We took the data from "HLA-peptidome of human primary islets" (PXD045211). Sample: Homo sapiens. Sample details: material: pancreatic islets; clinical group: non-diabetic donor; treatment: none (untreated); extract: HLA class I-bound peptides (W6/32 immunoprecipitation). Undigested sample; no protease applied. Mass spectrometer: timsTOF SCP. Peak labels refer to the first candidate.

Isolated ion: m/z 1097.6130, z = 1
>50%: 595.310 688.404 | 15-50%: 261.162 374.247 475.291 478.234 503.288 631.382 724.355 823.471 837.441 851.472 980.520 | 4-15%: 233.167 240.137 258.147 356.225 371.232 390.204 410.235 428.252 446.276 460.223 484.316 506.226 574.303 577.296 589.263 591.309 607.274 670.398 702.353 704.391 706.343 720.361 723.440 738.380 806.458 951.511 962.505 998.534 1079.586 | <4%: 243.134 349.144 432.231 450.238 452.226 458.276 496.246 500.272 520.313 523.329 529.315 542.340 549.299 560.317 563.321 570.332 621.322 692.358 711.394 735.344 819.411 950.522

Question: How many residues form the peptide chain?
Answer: Residue count: 9.

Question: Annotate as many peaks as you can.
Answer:
595.310	y5
724.355	y6
837.441	y7
950.522	y8
261.162	b2
374.247	b3
503.288	b4
631.382	b5
688.404	b6
851.472	b7
980.520	b8
577.296	y5-H2O
706.343	y6-H2O
670.398	b6-H2O
962.505	b8-H2O
233.167	a2
475.291	a4
823.471	a7
1079.586	precursor-H2O
240.137	internal-EK-H2O
243.134	internal-LE
258.147	internal-EK
356.225	internal-LLE
371.232	internal-LEK
428.252	internal-LEKG
478.234	internal-EKGY
484.316	internal-LLEK

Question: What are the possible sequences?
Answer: FLLEKGYEV
Estimated confidence: 0.90

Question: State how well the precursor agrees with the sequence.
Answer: The expected m/z is 1097.5877, making the error +23.0 ppm.

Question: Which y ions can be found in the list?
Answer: y5, y6, y7 and y8.